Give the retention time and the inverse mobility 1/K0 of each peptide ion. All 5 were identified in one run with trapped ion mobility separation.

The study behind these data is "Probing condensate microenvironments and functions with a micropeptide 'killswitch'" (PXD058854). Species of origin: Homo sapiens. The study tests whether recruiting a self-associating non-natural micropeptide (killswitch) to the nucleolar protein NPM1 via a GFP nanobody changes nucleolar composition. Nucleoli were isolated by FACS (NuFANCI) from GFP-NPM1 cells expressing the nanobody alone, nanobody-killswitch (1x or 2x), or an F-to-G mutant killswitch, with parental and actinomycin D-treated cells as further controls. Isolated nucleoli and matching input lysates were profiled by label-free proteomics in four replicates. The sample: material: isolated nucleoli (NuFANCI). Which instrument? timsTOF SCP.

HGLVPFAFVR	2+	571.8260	42.9	0.907
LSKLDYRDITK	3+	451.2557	23.4	0.745
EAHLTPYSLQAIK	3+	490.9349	33.3	0.764
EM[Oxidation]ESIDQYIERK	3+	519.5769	27.3	0.779
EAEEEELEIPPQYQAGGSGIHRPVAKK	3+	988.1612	28.5	1.039